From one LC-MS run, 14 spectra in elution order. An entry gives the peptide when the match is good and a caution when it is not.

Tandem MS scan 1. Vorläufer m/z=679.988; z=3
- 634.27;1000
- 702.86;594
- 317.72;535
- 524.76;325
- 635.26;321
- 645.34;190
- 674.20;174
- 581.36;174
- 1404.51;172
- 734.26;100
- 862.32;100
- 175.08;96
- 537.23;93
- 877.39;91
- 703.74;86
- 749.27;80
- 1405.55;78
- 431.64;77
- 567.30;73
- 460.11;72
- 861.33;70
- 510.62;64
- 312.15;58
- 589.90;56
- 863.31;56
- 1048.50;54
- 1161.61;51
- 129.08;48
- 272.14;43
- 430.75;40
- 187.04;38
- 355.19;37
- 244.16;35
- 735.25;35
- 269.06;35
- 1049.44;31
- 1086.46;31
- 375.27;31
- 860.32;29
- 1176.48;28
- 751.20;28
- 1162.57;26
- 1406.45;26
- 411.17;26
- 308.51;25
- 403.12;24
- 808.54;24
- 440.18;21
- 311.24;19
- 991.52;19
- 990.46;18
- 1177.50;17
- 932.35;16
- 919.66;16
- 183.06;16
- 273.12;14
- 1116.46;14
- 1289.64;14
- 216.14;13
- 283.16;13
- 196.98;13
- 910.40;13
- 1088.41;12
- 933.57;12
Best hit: no peptide assigned

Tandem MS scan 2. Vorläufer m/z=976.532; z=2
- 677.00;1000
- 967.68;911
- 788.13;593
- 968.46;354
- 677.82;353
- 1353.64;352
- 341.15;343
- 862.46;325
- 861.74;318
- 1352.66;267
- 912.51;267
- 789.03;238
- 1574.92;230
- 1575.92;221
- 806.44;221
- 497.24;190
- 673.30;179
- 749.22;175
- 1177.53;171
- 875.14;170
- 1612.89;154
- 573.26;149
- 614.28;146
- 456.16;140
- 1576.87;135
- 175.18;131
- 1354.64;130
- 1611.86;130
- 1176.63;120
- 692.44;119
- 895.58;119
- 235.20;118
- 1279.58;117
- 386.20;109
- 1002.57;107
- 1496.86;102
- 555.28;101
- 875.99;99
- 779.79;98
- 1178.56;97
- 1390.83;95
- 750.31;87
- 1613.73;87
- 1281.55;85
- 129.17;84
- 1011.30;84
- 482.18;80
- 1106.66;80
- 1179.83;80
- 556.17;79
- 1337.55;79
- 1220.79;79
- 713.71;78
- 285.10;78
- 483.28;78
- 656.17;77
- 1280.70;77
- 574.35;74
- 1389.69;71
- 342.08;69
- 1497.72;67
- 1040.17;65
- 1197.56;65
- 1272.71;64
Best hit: RTKPHVNVGTIGHVDHGK
Estimated confidence: very high, 98%
Also possible: none
Formula: C84H138N30O24
Peak assignments: a1 129.17 | y3 341.15 | b3 386.20 | y4 456.16 | y9(2+) 482.18 | y5 555.28 | y6 692.44 | y7 749.22 | y7+i 750.31 | b15(2+) 806.44 | y8 862.46 | b16(2+) 875.14 | precursor-H2O(2+) 967.68 | b14 1496.86 | b14+i 1497.72 | b15 1611.86 | b15+i 1612.89

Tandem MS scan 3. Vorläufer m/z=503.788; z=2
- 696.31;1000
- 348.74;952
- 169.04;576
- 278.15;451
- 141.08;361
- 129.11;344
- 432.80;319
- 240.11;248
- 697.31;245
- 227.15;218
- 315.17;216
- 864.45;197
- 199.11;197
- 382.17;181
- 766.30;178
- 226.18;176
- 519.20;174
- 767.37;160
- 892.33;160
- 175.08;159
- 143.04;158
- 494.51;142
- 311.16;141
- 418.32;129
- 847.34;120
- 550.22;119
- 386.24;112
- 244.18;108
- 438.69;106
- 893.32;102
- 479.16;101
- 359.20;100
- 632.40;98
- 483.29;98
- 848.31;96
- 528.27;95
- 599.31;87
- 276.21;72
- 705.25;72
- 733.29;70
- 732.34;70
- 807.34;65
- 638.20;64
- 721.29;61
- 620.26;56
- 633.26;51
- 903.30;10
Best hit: AAPAPAAAAPKA
Estimated confidence: very high, 99%
Also possible: none
Formula: C45H75N13O13
Peak assignments: b2 143.04 | b3 240.11 | b4 311.16 | y3 315.17 | y8(2+) 348.74 | y4 386.24 | y10(2+) 432.80 | b6 479.16 | y6 528.27 | b7 550.22 | y7 599.31 | y8 696.31 | y8+i 697.31 | y9 767.37 | y10 864.45

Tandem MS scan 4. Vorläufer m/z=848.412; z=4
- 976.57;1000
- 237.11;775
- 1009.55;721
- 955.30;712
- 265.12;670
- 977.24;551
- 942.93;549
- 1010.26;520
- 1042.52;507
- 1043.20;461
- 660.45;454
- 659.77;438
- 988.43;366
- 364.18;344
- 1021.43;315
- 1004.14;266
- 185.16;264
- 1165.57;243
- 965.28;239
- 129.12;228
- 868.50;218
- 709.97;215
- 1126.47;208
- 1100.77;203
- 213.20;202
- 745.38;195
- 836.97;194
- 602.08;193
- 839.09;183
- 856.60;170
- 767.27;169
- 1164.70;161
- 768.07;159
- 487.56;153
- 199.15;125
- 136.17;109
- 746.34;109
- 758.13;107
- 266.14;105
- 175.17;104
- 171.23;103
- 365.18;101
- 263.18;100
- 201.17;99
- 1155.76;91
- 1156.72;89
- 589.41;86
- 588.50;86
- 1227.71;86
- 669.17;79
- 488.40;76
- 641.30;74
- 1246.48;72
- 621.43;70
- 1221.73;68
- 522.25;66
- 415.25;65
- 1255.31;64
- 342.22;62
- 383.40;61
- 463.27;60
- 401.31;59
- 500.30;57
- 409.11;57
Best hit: TYVVTGNM(+15.99)GSNDKVGDFVATDLDTGRPSTTVR isolated at M+1
Estimated confidence: moderate, 80%
Also possible: something else [very low, 20%]
Peak assignments: immonium Y 136.17 | y1 175.17 | a2 237.11 | b2 265.12 | b3 364.18 | b3+i 365.18 | y7(2+) 409.11 | b4 463.27 | y11(2+) 602.08 | b6 621.43 | y6 660.45 | y13(2+) 709.97 | y24(3+) 836.97 | y16(2+) 868.50 | y27(3+) 942.93 | y28(3+) 976.57 | y19(2+) 1004.14 | y29(3+) or b10-NH3 1009.55 | y30(3+) 1042.52

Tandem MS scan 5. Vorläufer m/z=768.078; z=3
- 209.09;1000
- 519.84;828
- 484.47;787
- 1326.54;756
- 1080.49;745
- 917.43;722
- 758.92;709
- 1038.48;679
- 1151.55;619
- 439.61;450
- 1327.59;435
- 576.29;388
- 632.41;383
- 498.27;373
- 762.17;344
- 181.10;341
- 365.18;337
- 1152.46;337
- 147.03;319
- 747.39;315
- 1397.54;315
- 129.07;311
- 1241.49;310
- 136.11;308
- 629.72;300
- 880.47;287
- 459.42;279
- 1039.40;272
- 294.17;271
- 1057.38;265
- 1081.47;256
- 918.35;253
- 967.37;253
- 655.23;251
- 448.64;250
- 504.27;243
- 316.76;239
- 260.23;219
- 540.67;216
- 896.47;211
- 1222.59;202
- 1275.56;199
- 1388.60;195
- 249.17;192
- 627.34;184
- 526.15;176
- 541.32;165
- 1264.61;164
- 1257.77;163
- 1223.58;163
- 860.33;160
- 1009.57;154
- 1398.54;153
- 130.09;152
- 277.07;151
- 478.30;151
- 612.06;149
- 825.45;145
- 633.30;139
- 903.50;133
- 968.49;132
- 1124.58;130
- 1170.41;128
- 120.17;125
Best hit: RIIN(+0.98)EPTAAALAYGLDKGTGNR
Estimated confidence: high, 90%
Also possible: none
Formula: C99H164N30O33
Peak assignments: a1 129.07 | immonium Y 136.11 | y6(2+) 316.76 | b8(2+) 448.64 | y9(2+) 459.42 | b9(2+) 484.47 | b4 498.27 | y5 504.27 | b10(2+) 519.84 | y10(2+) 540.67 | y11(2+) or b11(2+) 576.29 | b12(2+) 612.06 | b5 627.34 | y6 632.41 | y6+i 633.30 | y7 747.39 | precursor-H2O(3+) 762.17 | b7 825.45 | y8 860.33 | b8 896.47 | y9 917.43 | y9+i 918.35 | b9 967.37 | b9+i 968.49 | b10 1038.48 | b10+i 1039.40 | y10 1080.49 | y10+i 1081.47 | y11 1151.55 | y11+i 1152.46 | b12 1222.59 | b12+i 1223.58 | y12 1264.61

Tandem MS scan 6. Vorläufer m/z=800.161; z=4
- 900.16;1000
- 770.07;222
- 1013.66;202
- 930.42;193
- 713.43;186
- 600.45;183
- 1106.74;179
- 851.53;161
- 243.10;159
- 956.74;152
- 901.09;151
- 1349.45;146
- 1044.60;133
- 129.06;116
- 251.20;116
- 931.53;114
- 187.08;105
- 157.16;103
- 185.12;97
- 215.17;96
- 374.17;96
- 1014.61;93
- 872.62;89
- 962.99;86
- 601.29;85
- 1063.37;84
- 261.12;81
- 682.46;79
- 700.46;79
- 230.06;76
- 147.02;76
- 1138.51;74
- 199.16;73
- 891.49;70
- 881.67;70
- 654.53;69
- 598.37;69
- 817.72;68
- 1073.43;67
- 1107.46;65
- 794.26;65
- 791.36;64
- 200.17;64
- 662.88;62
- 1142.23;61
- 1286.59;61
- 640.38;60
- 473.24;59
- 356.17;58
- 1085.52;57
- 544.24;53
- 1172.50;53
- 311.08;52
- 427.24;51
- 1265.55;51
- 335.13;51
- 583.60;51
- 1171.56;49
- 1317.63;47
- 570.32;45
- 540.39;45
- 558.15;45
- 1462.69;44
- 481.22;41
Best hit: IELSSAQQTDVNLPYITADATGPK(+42.01)HMNIK
Estimated confidence: moderate, 80%
Also possible: something else [very low, 20%]
Peak assignments: y1-H2O 129.06 | y1 147.02 | a2 215.17 | b2 243.10 | y3 374.17 | y16(3+) 600.45 | y12(2+) 662.88 | y13(2+) 713.43 | y14(2+) 770.07 | y15(2+) 851.53 | y16(2+) 900.16 | a9 930.42 | y17(2+) 956.74 | y18(2+) 1013.66 | y19(2+) 1063.37 | b10 1073.43 | y10 1138.51 | b11 1172.50 | b12 1286.59

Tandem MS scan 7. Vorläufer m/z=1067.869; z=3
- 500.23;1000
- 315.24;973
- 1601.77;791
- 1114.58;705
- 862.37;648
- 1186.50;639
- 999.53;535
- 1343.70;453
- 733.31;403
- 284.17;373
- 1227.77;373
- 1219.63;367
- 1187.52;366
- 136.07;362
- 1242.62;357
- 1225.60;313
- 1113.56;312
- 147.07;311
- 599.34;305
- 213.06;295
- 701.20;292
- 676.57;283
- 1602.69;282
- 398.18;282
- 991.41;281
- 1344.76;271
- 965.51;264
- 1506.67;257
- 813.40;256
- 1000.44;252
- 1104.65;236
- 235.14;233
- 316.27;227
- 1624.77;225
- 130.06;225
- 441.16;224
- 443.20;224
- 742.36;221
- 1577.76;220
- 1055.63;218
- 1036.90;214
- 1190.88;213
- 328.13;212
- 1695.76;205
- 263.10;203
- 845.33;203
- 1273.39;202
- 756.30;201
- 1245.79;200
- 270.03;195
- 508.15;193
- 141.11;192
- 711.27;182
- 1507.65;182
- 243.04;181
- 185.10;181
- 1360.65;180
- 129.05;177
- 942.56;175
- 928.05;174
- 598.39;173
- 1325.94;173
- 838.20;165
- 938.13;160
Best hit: VLENAEGDRTTPS(+27.99)IIAYTQDGETLVGQPAK
Estimated confidence: moderate, 70%
Also possible: VLENAEGDRT(+27.99)TPSIIAYTQDGETLVGQPAK [very low, 10%]; something else [very low, 20%]
Localization is not certain.
Peak assignments (top candidate): y1-H2O 129.05 | y1-NH3 130.06 | immonium Y 136.07 | y1 147.07 | a2 185.10 | b2 213.06 | y3 315.24 | y4 443.20 | y5 500.23 | y6 599.34 | b14(2+) 756.30 | y8 or b15(2+) 813.40 | y9 942.56 | y10 999.53 | y10+i 1000.44 | y11 1114.58 | b11 1186.50 | b11+i 1187.52 | y12-NH3 1225.60 | y12 1242.62 | b23(2+) 1245.79 | y13 1343.70 | y13+i 1344.76 | y14 1506.67 | y14+i 1507.65 | y15 1577.76 | b15 1624.77 | b16 1695.76

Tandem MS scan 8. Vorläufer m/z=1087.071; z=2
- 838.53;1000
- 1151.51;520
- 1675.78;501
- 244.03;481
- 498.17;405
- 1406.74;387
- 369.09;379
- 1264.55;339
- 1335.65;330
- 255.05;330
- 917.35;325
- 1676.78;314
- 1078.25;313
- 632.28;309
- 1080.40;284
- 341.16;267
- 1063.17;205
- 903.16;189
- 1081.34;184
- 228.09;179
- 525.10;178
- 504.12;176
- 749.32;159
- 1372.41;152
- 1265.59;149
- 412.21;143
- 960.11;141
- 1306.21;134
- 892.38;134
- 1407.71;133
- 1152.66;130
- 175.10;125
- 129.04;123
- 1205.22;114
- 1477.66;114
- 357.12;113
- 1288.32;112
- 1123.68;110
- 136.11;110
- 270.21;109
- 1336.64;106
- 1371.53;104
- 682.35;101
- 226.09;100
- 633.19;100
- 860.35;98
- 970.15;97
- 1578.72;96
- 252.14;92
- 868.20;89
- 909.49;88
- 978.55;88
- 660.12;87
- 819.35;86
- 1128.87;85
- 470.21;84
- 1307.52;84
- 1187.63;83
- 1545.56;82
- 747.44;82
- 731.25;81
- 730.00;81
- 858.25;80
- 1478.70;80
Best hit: (+27.99)-IINEPTAAALAYGLDKGTGNR
Estimated confidence: high, 85%
Also possible: something else [very low, 15%]
Formula: C94H153N27O32
Peak assignments: immonium Y 136.11 | y1 175.10 | b2 255.05 | a3 341.16 | b3 369.09 | a4 470.21 | b4 498.17 | y5 504.12 | y6 632.28 | y6+i 633.19 | y7 747.44 | b7-H2O 749.32 | y17(2+) 838.53 | y8 860.35 | b9-NH3 892.38 | y18(2+) 903.16 | b9 909.49 | y9 917.35 | y19(2+) 960.11 | precursor-H2O(2+) 1078.25 | y10 1080.40 | y10+i 1081.34 | y11 1151.51 | y11+i 1152.66 | y12 1264.55 | y12+i 1265.59 | y13 1335.65 | y13+i 1336.64 | y14 1406.74 | y14+i 1407.71 | y15 1477.66 | y15+i 1478.70 | y16 1578.72 | y17 1675.78 | y17+i 1676.78

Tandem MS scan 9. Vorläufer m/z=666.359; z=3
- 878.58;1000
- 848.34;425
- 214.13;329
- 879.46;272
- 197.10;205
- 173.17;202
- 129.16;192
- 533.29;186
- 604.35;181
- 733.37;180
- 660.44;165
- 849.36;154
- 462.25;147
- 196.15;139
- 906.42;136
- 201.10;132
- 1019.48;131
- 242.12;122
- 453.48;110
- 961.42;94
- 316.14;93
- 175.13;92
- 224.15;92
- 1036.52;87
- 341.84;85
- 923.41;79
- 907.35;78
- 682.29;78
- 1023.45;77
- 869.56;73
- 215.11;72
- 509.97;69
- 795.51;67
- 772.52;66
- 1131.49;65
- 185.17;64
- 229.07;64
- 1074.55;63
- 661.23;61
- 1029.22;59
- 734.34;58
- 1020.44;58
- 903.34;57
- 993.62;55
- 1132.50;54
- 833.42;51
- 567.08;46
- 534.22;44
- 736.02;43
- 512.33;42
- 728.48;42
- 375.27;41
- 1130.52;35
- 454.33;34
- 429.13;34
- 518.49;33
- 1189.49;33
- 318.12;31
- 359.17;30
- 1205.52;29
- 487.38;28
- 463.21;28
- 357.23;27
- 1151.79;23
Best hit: QLPDK(+42.01)AIDLIDEAASSIR
Estimated confidence: moderate, 75%
Also possible: something else [very low, 25%]
Peak assignments: y1 175.13 | a2 214.13 | b2-H2O 224.15 | b2 242.12 | y3-H2O 357.23 | y3 375.27 | y4 462.25 | y4+i 463.21 | y5 533.29 | y5+i 534.22 | y6 604.35 | precursor-H2O(3+) 660.44 | y7 733.37 | y7+i 734.34 | y14(2+) 772.52 | y8 848.34 | y8+i 849.36 | y16(2+) 878.58 | b8-NH3 906.42 | b8-NH3+i 907.35 | b8 923.41 | y9 961.42 | b9-NH3 1019.48 | b9-NH3+i 1020.44 | b9 1036.52 | y10 1074.55 | y11 1189.49

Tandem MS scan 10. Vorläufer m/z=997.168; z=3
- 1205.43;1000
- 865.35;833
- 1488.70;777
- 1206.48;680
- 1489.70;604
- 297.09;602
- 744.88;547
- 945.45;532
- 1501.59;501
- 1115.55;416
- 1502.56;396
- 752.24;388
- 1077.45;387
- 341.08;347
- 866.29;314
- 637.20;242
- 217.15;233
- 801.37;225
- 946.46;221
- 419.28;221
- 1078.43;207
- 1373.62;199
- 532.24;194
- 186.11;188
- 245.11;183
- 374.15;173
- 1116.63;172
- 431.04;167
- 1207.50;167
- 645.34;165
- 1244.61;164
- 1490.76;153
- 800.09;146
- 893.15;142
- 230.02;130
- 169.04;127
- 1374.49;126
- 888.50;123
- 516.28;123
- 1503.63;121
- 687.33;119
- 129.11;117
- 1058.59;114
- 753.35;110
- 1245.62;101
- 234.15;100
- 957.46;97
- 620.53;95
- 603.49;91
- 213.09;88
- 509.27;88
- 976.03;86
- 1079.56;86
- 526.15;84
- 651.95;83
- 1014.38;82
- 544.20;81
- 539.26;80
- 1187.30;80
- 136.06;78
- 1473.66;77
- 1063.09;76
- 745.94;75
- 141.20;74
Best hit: (+42.01)-KFFGDDLPDQPAQPFEGLGSGVIINASK
Estimated confidence: low, 55%
Also possible: K(+42.01)FFGDDLPDQPAQPFEGLGSGVIINASK [very low, 10%]; something else [very low, 35%]
Localization is not certain.
Peak assignments (top candidate): y1-H2O 129.11 | y2 234.15 | y4 419.28 | y5 532.24 | b9(2+) 539.26 | b10(2+) 603.49 | b5 637.20 | y6 645.34 | b11(2+) 651.95 | b12(2+) or y14-H2O(2+) 687.33 | y15(2+) 744.88 | b6 752.24 | b6+i 753.35 | b14(2+) or y16-H2O(2+) 800.09 | y8 801.37 | b7 865.35 | b7+i 866.29 | y9 888.50 | y18(2+) 893.15 | y10 945.45 | y10+i 946.46 | y19(2+) or b17-H2O(2+) 957.46 | y11 1058.59 | y21(2+) 1063.09 | b9 1077.45 | b9+i 1078.43 | y12 1115.55 | y12+i 1116.63 | b10 1205.43 | b10+i 1206.48 | y13 1244.61 | y13+i 1245.62 | b12 or y14-H2O 1373.62 | a13 1473.66 | y15 1488.70 | y15+i 1489.70 | b13 1501.59 | b13+i 1502.56

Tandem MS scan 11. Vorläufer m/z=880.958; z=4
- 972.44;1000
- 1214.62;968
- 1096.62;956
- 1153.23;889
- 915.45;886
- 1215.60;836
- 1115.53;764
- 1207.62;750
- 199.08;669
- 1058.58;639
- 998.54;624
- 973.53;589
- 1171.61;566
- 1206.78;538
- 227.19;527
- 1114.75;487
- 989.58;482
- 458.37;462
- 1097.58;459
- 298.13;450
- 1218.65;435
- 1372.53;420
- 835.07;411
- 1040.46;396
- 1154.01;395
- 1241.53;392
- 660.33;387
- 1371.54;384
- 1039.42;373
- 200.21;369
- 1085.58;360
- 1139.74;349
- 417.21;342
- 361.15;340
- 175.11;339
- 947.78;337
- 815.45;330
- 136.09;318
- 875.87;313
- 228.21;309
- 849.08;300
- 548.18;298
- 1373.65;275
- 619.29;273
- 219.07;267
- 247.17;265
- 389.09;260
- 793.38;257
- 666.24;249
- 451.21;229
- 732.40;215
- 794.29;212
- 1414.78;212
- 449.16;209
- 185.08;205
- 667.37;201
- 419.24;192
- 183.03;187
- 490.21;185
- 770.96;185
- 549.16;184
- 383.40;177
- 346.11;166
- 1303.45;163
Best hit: VFIEHNDNFRLPAN(+0.98)PETPVIMIGPGTGIAPFR
Estimated confidence: very low, 15%
Also possible: VFIEHN(+0.98)DNFRLPANPETPVIMIGPGTGIAPFR [very low, 10%]; VFIEHNDN(+0.98)FRLPANPETPVIMIGPGTGIAPFR [very low, 10%]; something else [moderate, 65%]
Localization is not certain.
Peak assignments (top candidate): y1 175.11 | a2 219.07 | b2 247.17 | y3 419.24 | y9(2+) 458.37 | y4 490.21 | y6 660.33 | b17(3+) 666.24 | b14(2+) 835.07 | y9 915.45 | b16(2+) 947.78 | y10 972.44 | y10+i 973.53 | b17(2+) 998.54 | y11 1085.58 | b19(2+) 1096.62 | b20(2+) 1153.23 | b21(2+) 1218.65 | b23(2+) 1303.45

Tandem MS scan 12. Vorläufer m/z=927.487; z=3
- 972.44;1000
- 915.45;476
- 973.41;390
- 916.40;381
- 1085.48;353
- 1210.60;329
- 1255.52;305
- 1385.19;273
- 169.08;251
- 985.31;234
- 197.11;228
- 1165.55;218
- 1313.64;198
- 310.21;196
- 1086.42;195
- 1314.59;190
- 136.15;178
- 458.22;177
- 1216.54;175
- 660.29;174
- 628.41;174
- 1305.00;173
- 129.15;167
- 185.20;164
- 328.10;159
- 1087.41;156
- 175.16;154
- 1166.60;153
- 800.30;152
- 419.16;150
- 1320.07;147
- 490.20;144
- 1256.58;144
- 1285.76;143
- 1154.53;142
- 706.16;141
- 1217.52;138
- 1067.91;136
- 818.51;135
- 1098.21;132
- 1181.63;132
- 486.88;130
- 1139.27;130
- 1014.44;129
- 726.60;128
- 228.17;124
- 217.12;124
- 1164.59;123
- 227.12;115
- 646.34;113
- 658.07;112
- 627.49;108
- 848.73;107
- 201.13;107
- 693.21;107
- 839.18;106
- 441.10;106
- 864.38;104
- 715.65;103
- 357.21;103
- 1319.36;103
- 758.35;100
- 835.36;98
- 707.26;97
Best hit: DNFRLPANPETPVIMIGPGTGIAPFR
Estimated confidence: very high, 99%
Also possible: none
Formula: C126H198N34O35S
Peak assignments: y1 175.16 | y3 419.16 | y9(2+) 458.22 | y10(2+) 486.88 | y4 490.20 | b11(2+) 628.41 | b5 646.34 | y6 660.29 | b13(2+) 726.60 | y8 818.51 | y9 915.45 | y10 972.44 | y10+i 973.41 | y21(2+) 1067.91 | y11 1085.48 | y11+i 1086.42 | b10 1154.53 | b23(2+) 1181.63 | y12 1216.54 | y12+i 1217.52 | b11 1255.52 | b11+i 1256.58

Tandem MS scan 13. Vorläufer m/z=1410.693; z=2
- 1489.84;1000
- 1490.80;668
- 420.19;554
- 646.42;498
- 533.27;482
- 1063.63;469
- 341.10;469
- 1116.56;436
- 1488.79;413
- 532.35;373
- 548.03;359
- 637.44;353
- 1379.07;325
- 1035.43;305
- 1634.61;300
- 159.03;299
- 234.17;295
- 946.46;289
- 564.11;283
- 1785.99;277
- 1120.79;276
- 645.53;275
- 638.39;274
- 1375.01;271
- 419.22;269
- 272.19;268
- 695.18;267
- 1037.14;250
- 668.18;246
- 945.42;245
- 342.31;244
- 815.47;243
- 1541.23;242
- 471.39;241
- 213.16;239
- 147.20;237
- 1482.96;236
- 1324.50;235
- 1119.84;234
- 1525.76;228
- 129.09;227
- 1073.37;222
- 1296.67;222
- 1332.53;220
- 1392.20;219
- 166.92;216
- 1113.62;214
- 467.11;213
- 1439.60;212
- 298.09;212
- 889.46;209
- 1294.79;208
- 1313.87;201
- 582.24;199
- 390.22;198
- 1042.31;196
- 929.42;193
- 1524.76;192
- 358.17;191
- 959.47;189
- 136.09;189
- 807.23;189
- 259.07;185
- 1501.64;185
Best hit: FFGDDLPDQPAQPFEGLGSGVIIN(+0.98)ASK
Estimated confidence: high, 95%
Also possible: none
Formula: C128H190N30O42
Peak assignments: y1-H2O 129.09 | y1 147.20 | y2 234.17 | y4 420.19 | b4 467.11 | y5 533.27 | b5-H2O 564.11 | b5 582.24 | y6 646.42 | b6 695.18 | y9 or b8-H2O 889.46 | y10-NH3 929.42 | y10 946.46 | b9 1035.43 | y21(2+) 1063.63 | y12 1116.56 | y15 1489.84 | y15+i 1490.80 | y18 1785.99

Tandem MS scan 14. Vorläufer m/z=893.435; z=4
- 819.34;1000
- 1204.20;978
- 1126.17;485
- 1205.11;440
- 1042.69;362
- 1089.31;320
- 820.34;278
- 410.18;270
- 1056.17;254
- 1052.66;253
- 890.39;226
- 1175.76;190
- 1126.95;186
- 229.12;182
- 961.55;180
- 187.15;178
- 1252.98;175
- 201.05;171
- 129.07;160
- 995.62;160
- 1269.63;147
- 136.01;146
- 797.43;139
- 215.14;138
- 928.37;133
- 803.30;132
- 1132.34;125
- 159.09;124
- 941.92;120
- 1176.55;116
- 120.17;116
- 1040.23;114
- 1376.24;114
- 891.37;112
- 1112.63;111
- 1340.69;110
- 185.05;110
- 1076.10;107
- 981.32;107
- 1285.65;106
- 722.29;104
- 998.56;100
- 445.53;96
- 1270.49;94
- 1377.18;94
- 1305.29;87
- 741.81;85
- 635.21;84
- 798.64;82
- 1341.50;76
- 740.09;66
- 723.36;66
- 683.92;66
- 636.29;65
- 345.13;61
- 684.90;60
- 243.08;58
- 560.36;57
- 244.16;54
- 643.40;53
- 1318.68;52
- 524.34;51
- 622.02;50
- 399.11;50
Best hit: EIIDSRGNPTVEAEVHLEGGFVGMAAAPSGASTGSR isolated at M+1
Estimated confidence: high, 85%
Also possible: something else [very low, 15%]
Formula: C150H241N45O54S
Peak assignments: immonium F 120.17 | a2 215.14 | b2 243.08 | y9(2+) 410.18 | y6-H2O 560.36 | y7 635.21 | y8 722.29 | b23(3+) 803.30 | y9 819.34 | y9+i 820.34 | y10 890.39 | y10+i 891.37 | y11 961.55 | b18(2+) 995.62 | b20(2+) 1052.66 | b21(2+) 1126.17 | b22(2+) 1175.76 | b23(2+) 1204.20 | b24(2+) 1269.63 | y27-H2O(2+) 1285.65 | b25(2+) 1305.29 | b26(2+) 1340.69 | b27(2+) 1376.24

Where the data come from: Enzyme: trypsin. Instrument: Orbitrap Fusion; fragmentation: HCD. Expect fragment mass errors of up to 0.5 m/z.